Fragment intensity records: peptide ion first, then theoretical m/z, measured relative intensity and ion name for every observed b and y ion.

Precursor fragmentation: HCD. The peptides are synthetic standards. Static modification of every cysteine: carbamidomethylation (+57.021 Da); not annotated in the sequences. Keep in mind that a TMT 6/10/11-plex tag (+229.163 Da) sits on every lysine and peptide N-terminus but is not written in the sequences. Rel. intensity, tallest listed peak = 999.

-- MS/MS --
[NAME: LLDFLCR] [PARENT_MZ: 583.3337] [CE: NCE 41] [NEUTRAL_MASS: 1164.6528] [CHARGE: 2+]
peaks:
175.1190,"340" (y1)
335.1496,"80" (y2)
343.2543,"240" (b1)
448.2337,"50" (y3)
456.3383,"100" (b2)
571.3653,"999" (b3)
595.3021,"729" (y4)
710.3290,"80" (y5)
718.4337,"430" (b4)
823.4131,"130" (y6)
831.5178,"100" (b5)

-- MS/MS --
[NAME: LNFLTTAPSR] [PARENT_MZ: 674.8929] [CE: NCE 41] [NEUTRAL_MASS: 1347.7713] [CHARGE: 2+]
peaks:
175.1190,"999" (y1)
262.1510,"40" (y2)
343.2543,"889" (b1)
359.2037,"340" (y3)
430.2408,"190" (y4)
457.2972,"589" (b2)
531.2885,"160" (y5)
604.3656,"829" (b3)
632.3362,"230" (y6)
717.4497,"420" (b4)
745.4203,"190" (y7)
818.4974,"300" (b5)
892.4887,"170" (y8)
919.5450,"190" (b6)
990.5822,"110" (b7)
1006.5316,"360" (y9)

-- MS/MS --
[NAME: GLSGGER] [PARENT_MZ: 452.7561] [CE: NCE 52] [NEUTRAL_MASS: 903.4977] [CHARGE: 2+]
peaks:
175.1190,"999" (y1)
287.1917,"380" (b1)
400.2757,"180" (b2)
418.2045,"60" (y4)
487.3078,"180" (b3)
505.2365,"120" (y5)
544.3292,"200" (b4)
601.3507,"110" (b5)

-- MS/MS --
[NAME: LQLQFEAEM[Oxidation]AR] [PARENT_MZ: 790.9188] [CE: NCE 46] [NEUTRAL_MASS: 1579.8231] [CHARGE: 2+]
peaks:
175.1190,"569" (y1)
246.1561,"280" (y2)
343.2543,"659" (b1)
471.3128,"999" (b2)
584.3969,"410" (b3)
712.4555,"549" (b4)
859.5239,"140" (b5)
988.5665,"180" (b6)
1059.6036,"50" (b7)
1188.6462,"10" (b8)

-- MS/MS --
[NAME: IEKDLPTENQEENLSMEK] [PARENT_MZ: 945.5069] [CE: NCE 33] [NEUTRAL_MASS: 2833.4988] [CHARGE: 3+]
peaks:
343.2543,"111" (b1)
376.2757,"389" (y1)
472.2969,"111" (b2)
472.7945,"999" (b4^2)
505.3183,"222" (y2)
529.3365,"333" (b5^2)
577.8629,"55" (b6^2)
628.3867,"111" (b7^2)
636.3588,"278" (y3)
692.9080,"333" (b8^2)
723.3909,"666" (y4)
749.9295,"222" (b9^2)
813.9588,"278" (b10^2)
836.4749,"166" (y5)
878.4801,"166" (b11^2)
943.0014,"111" (b12^2)
944.5817,"222" (b4)
950.5178,"222" (y6)
1000.0228,"166" (b13^2)
1056.5649,"55" (b14^2)
1079.5604,"111" (y7)
1208.6030,"111" (y8)

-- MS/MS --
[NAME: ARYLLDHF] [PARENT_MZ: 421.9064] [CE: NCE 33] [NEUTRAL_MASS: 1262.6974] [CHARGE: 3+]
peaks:
166.0863,"90" (y1)
229.1579,"40" (b2^2)
303.1452,"30" (y2)
310.6895,"10" (b3^2)
367.2315,"30" (b4^2)
423.7736,"50" (b5^2)
481.2870,"999" (b6^2)
531.2562,"10" (y4)
549.8165,"80" (b7^2)
961.5668,"20" (b6)

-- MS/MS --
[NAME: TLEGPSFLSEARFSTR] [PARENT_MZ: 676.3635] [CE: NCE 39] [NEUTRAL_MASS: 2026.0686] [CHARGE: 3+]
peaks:
175.1190,"823" (y1)
276.1666,"67" (y2)
331.2179,"432" (b1)
333.6877,"13" (y5^2)
363.1987,"135" (y3)
369.2063,"999" (y6^2)
433.7276,"54" (y7^2)
444.3019,"351" (b2)
477.2436,"81" (y8^2)
510.2671,"338" (y4)
533.7856,"67" (y9^2)
573.3445,"688" (b3)
607.3198,"81" (y10^2)
630.3660,"810" (b4)
650.8359,"27" (y11^2)
666.3682,"149" (y5)
699.3622,"149" (y12^2)
727.4188,"27" (b5)
727.8730,"823" (y13^2)
737.4053,"95" (y6)
759.4117,"54" (b12^2)
792.3943,"230" (y14^2)
814.4508,"594" (b6)
832.9459,"13" (b13^2)
848.9363,"351" (y15^2)
876.4619,"40" (b14^2)
926.9858,"243" (b15^2)
953.4799,"54" (y8)
961.5192,"324" (b7)
1074.6033,"54" (b8)
1161.6353,"27" (b9)

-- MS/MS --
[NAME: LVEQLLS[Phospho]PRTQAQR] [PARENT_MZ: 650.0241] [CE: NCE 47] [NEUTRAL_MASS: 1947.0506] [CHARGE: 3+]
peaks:
175.1190,"999" (y1)
303.1775,"90" (y2)
343.2543,"869" (b1)
374.2146,"140" (y3)
380.2146,"20" (y6^2)
428.7410,"559" (y7^2)
442.3227,"699" (b2)
502.2732,"150" (y4)
571.3653,"929" (b3)
603.3209,"390" (y5)
699.4238,"729" (b4)
812.5079,"170" (b5)
856.4748,"30" (y7)

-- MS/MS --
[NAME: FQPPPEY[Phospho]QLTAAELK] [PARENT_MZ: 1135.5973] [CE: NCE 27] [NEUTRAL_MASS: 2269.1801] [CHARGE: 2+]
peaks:
376.2757,"120" (y1)
377.2386,"150" (b1)
489.3598,"80" (y2)
505.2972,"999" (b2)
602.3500,"60" (b3)
618.4024,"50" (y3)
689.4395,"70" (y4)
699.4027,"20" (b4)
760.4766,"40" (y5)
834.9260,"30" (y12^2)
861.5243,"40" (y6)
883.4524,"230" (y13^2)
925.4981,"20" (b6)
947.4817,"10" (y14^2)
974.6083,"20" (y7)
1102.6670,"20" (y8)
1571.7920,"20" (y11)
1765.8975,"210" (y13)

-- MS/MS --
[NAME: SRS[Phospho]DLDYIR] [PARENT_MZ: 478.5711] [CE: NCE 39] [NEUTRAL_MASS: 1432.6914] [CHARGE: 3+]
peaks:
175.1190,"829" (y1)
237.1553,"370" (b2^2)
288.2030,"170" (y2)
317.2022,"70" (b1)
320.6545,"100" (b3^2)
378.1680,"380" (b4^2)
434.7100,"70" (b5^2)
451.2664,"999" (y3)
492.2235,"410" (b6^2)
566.2933,"519" (y4)
573.7551,"30" (b7^2)
679.3774,"390" (y5)
794.4043,"110" (y6)

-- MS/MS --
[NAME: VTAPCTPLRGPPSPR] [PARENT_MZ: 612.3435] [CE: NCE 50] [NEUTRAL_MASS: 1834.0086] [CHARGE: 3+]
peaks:
175.1190,"440" (y1)
272.1717,"200" (y2)
329.2386,"420" (b1)
359.2037,"70" (y3)
430.2863,"629" (b2)
456.2565,"70" (y4)
488.7880,"30" (y9^2)
501.3234,"999" (b3)
553.3093,"140" (y5)
598.3762,"30" (b4)
610.3307,"260" (y6)
613.3499,"80" (b9^2)
641.8606,"40" (b10^2)
753.8959,"20" (y14^2)
758.4068,"80" (b5)
859.4545,"50" (b6)

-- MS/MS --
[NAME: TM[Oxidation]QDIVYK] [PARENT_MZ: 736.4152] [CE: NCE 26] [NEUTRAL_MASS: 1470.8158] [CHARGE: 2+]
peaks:
331.2179,"330" (b1)
376.2757,"579" (y1)
478.2533,"140" (b2)
539.3391,"629" (y2)
606.3119,"110" (b3)
638.4075,"450" (y3)
721.3388,"839" (b4)
751.4915,"999" (y4)
834.4229,"260" (b5)
866.5185,"250" (y5)
933.4913,"420" (b6)
994.5771,"160" (y6)
1096.5546,"280" (b7)
1141.6124,"180" (y7)

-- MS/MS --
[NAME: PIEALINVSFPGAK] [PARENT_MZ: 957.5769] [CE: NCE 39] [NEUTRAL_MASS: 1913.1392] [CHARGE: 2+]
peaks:
327.2230,"20" (b1)
376.2757,"300" (y1)
440.3070,"170" (b2)
447.3128,"80" (y2)
504.3343,"40" (y3)
569.3496,"370" (b3)
601.3871,"999" (y4)
640.3867,"430" (b4)
748.4555,"180" (y5)
753.4708,"460" (b5)
835.4875,"210" (y6)
866.5549,"250" (b6)
934.5559,"80" (y7)
980.5978,"210" (b7)
1048.5989,"120" (y8)
1079.6663,"120" (b8)
1161.6830,"60" (y9)
1166.6982,"70" (b9)
1274.7670,"30" (y10)
1313.7666,"20" (b10)
1345.8041,"20" (y11)